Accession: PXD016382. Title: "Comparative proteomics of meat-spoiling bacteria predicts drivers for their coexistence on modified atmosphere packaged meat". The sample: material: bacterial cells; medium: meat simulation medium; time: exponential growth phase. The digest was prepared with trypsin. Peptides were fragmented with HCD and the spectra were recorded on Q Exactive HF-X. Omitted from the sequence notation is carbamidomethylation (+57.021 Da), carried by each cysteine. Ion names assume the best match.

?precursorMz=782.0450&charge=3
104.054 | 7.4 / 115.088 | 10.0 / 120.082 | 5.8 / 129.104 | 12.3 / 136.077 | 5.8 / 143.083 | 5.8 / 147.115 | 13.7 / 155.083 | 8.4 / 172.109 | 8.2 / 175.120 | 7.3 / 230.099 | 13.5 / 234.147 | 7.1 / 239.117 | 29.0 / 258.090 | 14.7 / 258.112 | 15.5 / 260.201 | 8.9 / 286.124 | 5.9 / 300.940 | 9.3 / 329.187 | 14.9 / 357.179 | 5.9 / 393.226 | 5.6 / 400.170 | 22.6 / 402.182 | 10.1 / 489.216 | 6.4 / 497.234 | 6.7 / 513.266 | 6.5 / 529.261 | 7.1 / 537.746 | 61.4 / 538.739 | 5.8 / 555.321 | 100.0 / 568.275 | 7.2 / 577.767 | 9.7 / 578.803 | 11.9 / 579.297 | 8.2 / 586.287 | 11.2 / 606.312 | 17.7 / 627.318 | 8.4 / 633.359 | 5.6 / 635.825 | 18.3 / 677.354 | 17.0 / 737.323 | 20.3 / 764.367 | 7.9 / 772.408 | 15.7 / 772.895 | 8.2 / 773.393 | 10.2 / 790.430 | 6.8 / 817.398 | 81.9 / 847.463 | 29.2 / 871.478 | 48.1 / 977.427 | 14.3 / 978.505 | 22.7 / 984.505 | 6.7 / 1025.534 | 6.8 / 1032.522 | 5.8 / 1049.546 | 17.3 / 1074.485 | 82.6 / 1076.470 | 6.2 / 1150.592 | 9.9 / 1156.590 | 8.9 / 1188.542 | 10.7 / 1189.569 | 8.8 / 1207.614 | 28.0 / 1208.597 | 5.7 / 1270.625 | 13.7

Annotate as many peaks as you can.
y1 +K (147.115), y2 +L (260.201), y7 (817.398), y8 +C (977.427), y8++ (489.216), y9 +P (1074.485), y9++ (537.746), y10 +N (1188.542), y13++ +PGM (737.323), b2 +TH (239.117), b3 +Y (402.182), b6 +KLE (772.408), b7 +V (871.478), b10 +PGM (1156.590), b10++ (578.803), b11++ +N (635.825), b13++ +PC (764.367), y1-H2O (129.104), b11-NH3++ (627.318), int(PG) (155.083), int(PGM) (286.124), int(PGMN) (400.170), imm M (104.054), imm Y (136.077)

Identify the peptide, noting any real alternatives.
1. THYKLEVPGMNPCPNCGELK	99%

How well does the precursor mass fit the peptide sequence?
A theoretical m/z of 782.0343 puts the error at +13.7 ppm.